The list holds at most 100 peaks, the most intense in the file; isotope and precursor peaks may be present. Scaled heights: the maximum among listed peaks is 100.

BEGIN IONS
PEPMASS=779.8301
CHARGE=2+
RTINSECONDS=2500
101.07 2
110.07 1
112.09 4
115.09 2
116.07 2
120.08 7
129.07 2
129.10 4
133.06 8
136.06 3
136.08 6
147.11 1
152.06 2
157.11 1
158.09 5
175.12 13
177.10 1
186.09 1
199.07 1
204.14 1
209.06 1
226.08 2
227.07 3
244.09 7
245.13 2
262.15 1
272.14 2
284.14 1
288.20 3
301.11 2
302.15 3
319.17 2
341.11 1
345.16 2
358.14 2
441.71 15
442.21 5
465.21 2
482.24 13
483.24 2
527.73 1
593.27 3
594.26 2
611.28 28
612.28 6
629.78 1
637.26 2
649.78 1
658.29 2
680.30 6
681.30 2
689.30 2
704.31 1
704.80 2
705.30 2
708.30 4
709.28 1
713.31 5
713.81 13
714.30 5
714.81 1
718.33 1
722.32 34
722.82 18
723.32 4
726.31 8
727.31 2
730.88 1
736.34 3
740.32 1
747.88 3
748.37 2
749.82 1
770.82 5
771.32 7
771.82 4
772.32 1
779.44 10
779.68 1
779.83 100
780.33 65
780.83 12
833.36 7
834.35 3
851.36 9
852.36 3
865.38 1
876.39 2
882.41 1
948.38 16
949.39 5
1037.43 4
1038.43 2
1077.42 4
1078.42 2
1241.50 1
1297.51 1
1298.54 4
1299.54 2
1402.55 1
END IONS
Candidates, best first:
* DQGGFGDRN[Deamidated]EYGSR (almost certain, 99%)
Chemical formula: C63H91N21O26 | Calculated mass: 1557.6444 Da | Error: +0.8 ppm | Matched intensity: 82% | Bond coverage: 12 of 13 | Protein's organism: Homo sapiens | Measured neutral mass: 1557.646 Da | Order not fixed by the main ion series: G6-D7
Fragment assignments:
- 175.12: y1 +R
- 262.15: y2 +S
- 319.17: y3 +G
- 482.24: y4 +Y
- 611.28: y5 +E
- 726.31: y6 +N[Deamidated]
- 882.41: y7 +R
- 441.71: y7²⁺
- 527.73: y9²⁺ +GD
- 629.78: y11²⁺ +GF
- 658.29: y12²⁺ +G
- 722.32: y13²⁺ +Q
- 244.09: b2 +DQ
- 301.11: b3 +G
- 358.14: b4 +G
- 833.36: b8
- 948.38: b9 +N[Deamidated]
- 1077.42: b10 +E
- 1297.51: b12 +YG
- 157.11: y1-H2O
- 158.09: y1-NH3
- 245.13: y2-NH3
- 302.15: y3-NH3
- 465.21: y4-NH3
- 593.27: y5-H2O
- 708.30: y6-H2O
- 709.28: y6-NH3
- 865.38: y7-NH3
- 1037.43: y9-NH3
- 1298.54: y12-NH3
- 649.78: y12-NH3²⁺
- 713.31: y13-H2O²⁺
- 713.81: y13-NH3²⁺
- 226.08: b2-H2O
- 227.07: b2-NH3
- 341.11: b4-NH3
- 770.82: parent-H2O²⁺
- 771.32: parent-NH3²⁺
- 779.83: parent²⁺
- 186.09: int(QG)
- 272.14: int(DR)
- 101.07: imm. Q
- 112.09: imm. R-NH3
- 120.08: imm. F
- 136.08: imm. Y
- 442.21: y7²⁺ iso1
- 483.24: y4 iso1
- 612.28: y5 iso1
- 722.82: y13²⁺ iso1
- 723.32: y13²⁺ iso2
- 727.31: y6 iso1
- 771.82: parent-NH3²⁺ iso1
- 772.32: parent-NH3²⁺ iso2
- 780.33: parent²⁺ iso1
- 780.83: parent²⁺ iso2
- 949.39: b9 iso1
- 1038.43: y9-NH3 iso1
- 1078.42: b10 iso1
- 1299.54: y12-NH3 iso1

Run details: Organisms in this study: Escherichia coli and Homo sapiens. Sample details: strain: HEK-293; material: cells; method: Q Exactive, data-dependent HCD, unlabeled. Digestion protease: trypsin. Fragmentation by HCD.